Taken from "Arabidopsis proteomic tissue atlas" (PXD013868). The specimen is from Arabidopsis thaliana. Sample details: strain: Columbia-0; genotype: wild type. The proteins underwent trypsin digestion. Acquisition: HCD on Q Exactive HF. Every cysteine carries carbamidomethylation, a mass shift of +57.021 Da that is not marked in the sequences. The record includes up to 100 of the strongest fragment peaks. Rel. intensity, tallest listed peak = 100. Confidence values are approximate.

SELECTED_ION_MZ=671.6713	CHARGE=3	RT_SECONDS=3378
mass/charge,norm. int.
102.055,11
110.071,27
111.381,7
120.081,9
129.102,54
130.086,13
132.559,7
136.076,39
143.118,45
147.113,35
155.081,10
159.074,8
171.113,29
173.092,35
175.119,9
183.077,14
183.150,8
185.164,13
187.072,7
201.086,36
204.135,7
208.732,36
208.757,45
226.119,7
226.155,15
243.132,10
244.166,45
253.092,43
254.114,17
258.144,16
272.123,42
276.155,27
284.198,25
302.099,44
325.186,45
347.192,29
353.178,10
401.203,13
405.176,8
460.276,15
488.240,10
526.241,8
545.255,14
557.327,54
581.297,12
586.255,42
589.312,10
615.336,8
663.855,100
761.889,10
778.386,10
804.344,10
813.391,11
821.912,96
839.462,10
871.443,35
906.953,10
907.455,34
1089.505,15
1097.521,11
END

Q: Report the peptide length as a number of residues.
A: It has 18 residues.

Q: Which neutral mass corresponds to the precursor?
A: With 1.00728 as the proton mass, (m/z − 1.00728) × 3 = 2011.992 Da.

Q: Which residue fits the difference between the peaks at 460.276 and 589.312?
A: Gap 129.036: glutamate (E), residue mass 129.043.

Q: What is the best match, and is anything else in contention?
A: EAAVSNDPKFDHIELAEK (0.99)

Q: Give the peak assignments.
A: 147.113 -> y1, 276.155 -> y2, 347.192 -> y3, 460.276 -> y4, 589.312 -> y5, 839.462 -> y7, 663.855 -> y11^2+, 778.386 -> y13^2+, 821.912 -> y14^2+, 871.443 -> y15^2+, 581.297 -> y15^3+, 906.953 -> y16^2+, 201.086 -> b2, 272.123 -> b3, 129.102 -> y1-18, 130.086 -> y1-17, 258.144 -> y2-18, 813.391 -> y14-17^2+, 183.077 -> b2-18, 254.114 -> b3-18, 353.178 -> b4-18, 102.055 -> a1, 173.092 -> a2, 143.118 -> AV-28 internal, 171.113 -> AV internal, 226.155 -> PK internal, 243.132 -> IE internal, 253.092 -> DH internal, 110.071 -> H immonium, 120.081 -> F immonium